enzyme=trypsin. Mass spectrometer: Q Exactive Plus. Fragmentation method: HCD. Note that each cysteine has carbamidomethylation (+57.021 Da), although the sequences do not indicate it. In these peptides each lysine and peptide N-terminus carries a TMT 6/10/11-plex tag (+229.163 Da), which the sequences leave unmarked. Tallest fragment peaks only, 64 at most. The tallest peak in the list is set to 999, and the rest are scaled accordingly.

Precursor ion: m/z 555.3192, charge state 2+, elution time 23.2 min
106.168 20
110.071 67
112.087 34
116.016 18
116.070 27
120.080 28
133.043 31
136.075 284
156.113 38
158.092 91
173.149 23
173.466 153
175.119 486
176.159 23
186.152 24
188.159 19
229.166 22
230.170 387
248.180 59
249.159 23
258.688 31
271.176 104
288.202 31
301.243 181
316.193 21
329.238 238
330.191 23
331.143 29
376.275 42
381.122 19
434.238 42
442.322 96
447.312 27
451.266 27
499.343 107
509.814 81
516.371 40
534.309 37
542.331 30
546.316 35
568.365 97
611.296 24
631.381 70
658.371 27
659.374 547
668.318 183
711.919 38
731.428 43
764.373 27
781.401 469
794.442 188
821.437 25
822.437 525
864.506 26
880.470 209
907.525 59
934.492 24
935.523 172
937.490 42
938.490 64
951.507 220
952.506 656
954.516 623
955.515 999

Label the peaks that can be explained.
{"175.12": "y1", "288.20": "y2", "451.27": "y3", "611.30": "y4", "668.32": "y5", "781.40": "y6", "329.24": "b1", "442.32": "b2", "499.34": "b3", "659.37": "b4", "822.44": "b5", "935.52": "b6", "158.09": "y1-NH3", "271.18": "y2-NH3", "434.24": "y3-NH3", "764.37": "y6-NH3", "301.24": "a1", "631.38": "a4", "794.44": "a5", "907.53": "a6", "546.32": "precursor-H2O^2", "331.14": "LGC internal", "381.12": "GCY internal", "112.09": "immonium R-NH3", "133.04": "immonium C(cam)", "136.08": "immonium Y", "230.17": "intact tag"}

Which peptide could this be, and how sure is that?
1. VLGCYLR, probability 99%

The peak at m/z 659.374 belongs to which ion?
The ion observed at m/z 659.374 is b4. It represents the first 4 residues (VLGC), charge 1+.

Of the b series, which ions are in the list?
b1, b2, b3, b4, b5 and b6.

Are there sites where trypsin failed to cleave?
No missed cleavages.